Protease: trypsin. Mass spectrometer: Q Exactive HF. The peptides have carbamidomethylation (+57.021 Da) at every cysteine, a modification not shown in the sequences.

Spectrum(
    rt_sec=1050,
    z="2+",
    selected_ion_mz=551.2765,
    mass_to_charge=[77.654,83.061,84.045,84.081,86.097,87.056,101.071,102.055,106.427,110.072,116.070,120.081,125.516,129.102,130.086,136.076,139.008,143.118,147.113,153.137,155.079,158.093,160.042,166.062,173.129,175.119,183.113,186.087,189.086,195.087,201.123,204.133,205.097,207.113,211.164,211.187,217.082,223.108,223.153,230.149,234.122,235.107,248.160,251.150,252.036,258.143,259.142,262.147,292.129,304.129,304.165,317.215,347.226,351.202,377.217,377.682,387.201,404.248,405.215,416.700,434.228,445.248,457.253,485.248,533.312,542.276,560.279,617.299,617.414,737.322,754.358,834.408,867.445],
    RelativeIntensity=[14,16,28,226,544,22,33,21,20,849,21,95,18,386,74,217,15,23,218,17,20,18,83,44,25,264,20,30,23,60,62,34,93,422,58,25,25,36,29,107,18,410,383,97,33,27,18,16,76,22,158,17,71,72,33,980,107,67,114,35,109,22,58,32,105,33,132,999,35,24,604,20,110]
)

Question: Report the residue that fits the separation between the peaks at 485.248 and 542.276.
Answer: The residue matching the gap of 57.028 is glycine (G), residue mass 57.021.

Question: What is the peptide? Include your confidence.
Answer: SFIHGGAQER (0.99)

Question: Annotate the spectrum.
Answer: 175.119 is y1 | 304.165 is y2 | 560.279 is y5 | 617.299 is y6 | 754.358 is y7 | 377.682 is y7++ | 867.445 is y8 | 434.228 is y8++ | 235.107 is b2 | 485.248 is b4 | 542.276 is b5 | 158.093 is y1-NH3 | 207.113 is a2 | 457.253 is a4 | 186.087 is int(GGA) | 195.087 is int(HG) | 223.153 is int(IH-CO) | 251.150 is int(IH) | 84.045 is immonium E-H2O | 86.097 is immonium L/I | 101.071 is immonium Q | 102.055 is immonium E | 110.072 is immonium H | 120.081 is immonium F

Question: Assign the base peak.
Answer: m/z 617.299 = y6; the last 6 residues (GGAQER), charge 1+.